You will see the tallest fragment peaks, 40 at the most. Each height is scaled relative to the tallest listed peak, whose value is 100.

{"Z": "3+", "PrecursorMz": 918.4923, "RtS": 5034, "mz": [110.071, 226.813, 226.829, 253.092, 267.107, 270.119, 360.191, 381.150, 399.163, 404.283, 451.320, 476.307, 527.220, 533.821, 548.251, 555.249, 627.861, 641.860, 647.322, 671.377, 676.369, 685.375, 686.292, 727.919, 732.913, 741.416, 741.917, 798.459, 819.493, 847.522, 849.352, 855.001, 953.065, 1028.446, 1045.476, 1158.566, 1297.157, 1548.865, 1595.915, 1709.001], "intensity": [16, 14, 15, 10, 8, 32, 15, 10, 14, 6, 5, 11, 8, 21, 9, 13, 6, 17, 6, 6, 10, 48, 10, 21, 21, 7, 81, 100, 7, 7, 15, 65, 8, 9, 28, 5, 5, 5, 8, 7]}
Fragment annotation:
270.12: y2
399.16: y3
555.25: y5
686.29: y6
849.35: y7
1045.48: y9
1158.57: y10
404.28: b1
476.31: b3^2
533.82: b4^2
641.86: b6^2
685.38: b7^2
741.92: b8^2
1595.92: b9
798.46: b9^2
1709.00: b10
855.00: b10^2
953.07: b12^2
253.09: y2-17
381.15: y3-18
1028.45: y9-17
676.37: b7-18^2
732.91: b8-18^2
267.11: int(EH)
360.19: int(PVY)
548.25: int(PVYMG)
647.32: int(PVYMGV)
110.07: immonium H
Putative IDs:
1. [TMTpro]-VK[TMTpro]DDSESLLLPVYMGVEHN: 0.99
Calculated mass: 2752.4603 Da
Mass error: -1.9 ppm
Matched intensity: 85%
Backbone bonds with an ion: 13 of 18
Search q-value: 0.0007
Neutral mass: 2752.455 Da
Order not shown by the fragments: K2-D3, S5-E6, P11-V12, G15-V16, H18-N19

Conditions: The protease here was trypsin. The spectra were recorded on Orbitrap Fusion Lumos.